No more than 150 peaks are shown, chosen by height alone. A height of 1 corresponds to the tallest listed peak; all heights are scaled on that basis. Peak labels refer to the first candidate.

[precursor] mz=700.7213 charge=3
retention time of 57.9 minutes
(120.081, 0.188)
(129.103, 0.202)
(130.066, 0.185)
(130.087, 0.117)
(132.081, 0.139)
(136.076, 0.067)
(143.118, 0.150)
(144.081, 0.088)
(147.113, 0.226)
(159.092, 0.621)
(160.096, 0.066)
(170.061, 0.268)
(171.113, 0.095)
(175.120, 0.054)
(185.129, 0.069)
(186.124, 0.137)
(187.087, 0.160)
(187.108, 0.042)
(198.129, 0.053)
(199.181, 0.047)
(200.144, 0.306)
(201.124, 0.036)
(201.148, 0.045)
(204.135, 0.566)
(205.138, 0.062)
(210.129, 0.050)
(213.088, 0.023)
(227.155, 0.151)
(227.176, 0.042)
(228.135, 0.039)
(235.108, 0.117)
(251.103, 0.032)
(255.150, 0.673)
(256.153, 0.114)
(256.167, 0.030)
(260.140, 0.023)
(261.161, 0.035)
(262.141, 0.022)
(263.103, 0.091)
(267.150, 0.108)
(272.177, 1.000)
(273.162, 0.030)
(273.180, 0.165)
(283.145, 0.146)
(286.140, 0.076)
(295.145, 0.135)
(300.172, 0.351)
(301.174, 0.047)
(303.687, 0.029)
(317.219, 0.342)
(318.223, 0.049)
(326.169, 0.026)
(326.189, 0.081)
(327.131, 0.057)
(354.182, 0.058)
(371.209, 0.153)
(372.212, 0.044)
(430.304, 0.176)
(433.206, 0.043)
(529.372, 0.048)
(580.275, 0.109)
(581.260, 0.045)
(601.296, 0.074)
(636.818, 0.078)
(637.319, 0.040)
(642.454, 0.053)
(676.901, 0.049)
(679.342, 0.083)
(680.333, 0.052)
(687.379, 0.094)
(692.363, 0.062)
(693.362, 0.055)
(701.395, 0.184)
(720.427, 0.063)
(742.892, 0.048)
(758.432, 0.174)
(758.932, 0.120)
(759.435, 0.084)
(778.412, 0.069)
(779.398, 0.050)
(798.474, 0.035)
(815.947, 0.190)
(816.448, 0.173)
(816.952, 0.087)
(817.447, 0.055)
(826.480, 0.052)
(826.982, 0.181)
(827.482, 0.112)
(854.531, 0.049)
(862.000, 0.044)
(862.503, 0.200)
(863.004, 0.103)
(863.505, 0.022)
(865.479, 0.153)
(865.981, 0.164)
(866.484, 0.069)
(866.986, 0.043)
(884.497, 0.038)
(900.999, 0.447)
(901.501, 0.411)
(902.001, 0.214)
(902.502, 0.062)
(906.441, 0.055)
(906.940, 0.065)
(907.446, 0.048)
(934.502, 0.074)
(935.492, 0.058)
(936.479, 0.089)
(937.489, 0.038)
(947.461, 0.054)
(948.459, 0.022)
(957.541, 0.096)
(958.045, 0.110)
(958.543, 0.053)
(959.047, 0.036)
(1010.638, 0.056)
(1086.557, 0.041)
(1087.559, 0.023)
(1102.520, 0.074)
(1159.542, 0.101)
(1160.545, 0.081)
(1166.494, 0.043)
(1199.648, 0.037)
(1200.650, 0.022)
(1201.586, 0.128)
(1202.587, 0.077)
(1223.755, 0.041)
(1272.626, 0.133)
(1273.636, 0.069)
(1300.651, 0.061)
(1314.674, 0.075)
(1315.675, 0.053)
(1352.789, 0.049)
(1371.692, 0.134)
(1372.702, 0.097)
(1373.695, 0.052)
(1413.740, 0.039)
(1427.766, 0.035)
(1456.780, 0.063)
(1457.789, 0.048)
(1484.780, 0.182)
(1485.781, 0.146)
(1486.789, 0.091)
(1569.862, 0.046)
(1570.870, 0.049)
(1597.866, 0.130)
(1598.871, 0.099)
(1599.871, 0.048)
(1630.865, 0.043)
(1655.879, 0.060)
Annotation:
* 147.113 = y1
* 204.135 = y2
* 317.219 = y3
* 430.304 = y4
* 529.372 = y5
* 642.454 = y6
* 854.531 = y8
* 1010.638 = y9
* 1223.755 = y11
* 1352.789 = y12
* 676.901 = y12++
* 758.432 = y13++
* 815.947 = y14++
* 865.479 = y15++
* 900.999 = y16++
* 957.541 = y17++
* 300.172 = b2
* 371.209 = b3
* 129.103 = y1-H2O
* 130.087 = y1-NH3
* 186.124 = y2-H2O
* 187.108 = y2-NH3
* 272.177 = a2
* 143.118 = internal AV-CO
* 171.113 = internal AV
* 185.129 = internal LA
* 199.181 = internal LL-CO
* 213.088 = internal PD
* 227.176 = internal LL
* 286.140 = internal AVD
* 326.169 = internal PDI
* 136.076 = imm(Y)
* 159.092 = imm(W)
* 160.096 = imm(W) isotope
* 205.138 = y2 isotope
* 273.180 = a2 isotope
* 301.174 = b2 isotope
* 318.223 = y3 isotope
* 372.212 = b3 isotope
* 758.932 = y13++ isotope
* 759.435 = y13++ 2nd isotope
* 816.448 = y14++ isotope
* 816.952 = y14++ 2nd isotope
* 817.447 = y14++ 3rd isotope
* 865.981 = y15++ isotope
* 866.484 = y15++ 2nd isotope
* 866.986 = y15++ 3rd isotope
* 901.501 = y16++ isotope
* 902.001 = y16++ 2nd isotope
* 902.502 = y16++ 3rd isotope
* 958.045 = y17++ isotope
* 958.543 = y17++ 2nd isotope
* 959.047 = y17++ 3rd isotope
Peptide candidates:
1) WLAVDYENVRPDIVLLGK (0.99)
Molecular formula: C98H154N24O27; Calculated monoisotopic mass: 2099.1415 Da; Mass error: +0.3 ppm; Intensity explained: 49%; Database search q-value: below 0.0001; Source protein: Ornithine aminotransferase, mitochondrial (OAT, P04181); Location: 275-292; Neutral mass: 2099.142 Da

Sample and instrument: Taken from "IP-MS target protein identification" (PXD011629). Sample conditions: material: SDS-PAGE gel band of immunoprecipitate; treatment: immunoprecipitation with monoclonal antibody; extract: antibody pull-down, in-gel digest. Peptides were generated by digestion with trypsin. Acquired with HCD fragmentation.